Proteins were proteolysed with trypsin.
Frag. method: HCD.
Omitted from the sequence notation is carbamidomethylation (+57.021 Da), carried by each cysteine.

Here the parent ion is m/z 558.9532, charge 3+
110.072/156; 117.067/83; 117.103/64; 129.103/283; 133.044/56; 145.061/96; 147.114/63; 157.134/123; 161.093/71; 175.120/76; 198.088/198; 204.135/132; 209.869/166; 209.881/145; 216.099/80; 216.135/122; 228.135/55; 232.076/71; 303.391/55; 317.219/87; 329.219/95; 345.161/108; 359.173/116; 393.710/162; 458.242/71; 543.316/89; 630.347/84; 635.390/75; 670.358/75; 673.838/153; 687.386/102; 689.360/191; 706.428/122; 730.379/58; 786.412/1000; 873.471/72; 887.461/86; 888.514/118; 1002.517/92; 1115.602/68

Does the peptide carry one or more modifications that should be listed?
No reportable modification.

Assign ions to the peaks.
y1 +K = 147.114 | y2 +G = 204.135 | y3 +I = 317.219 | y5 +PE = 543.316 | y6 +S = 630.347 | y8 +DK = 873.471 | y9 +E = 1002.517 | y10 +L = 1115.602 | y12++ +CA = 673.838 | y13++ +L = 730.379 | b2 +GS = 145.061 | b3 +A = 216.099 | y1-H2O = 129.103 | b3-H2O = 198.088 | a2 = 117.067 | int ALC = 345.161 | int LCAL = 458.242 | imm C(cam) = 133.044

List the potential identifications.
GSALCALEDKSPEIGK
Match probability: 0.99
Further peaks fit a co-eluting peptide: SKIPFNVTPGSEQIR (3+, m/z 558.31): y1 = 175.120 | b2 = 216.135 | b3 = 329.219 | b6 = 687.386 | y6 = 689.360 | y7 = 786.412 | y8 = 887.461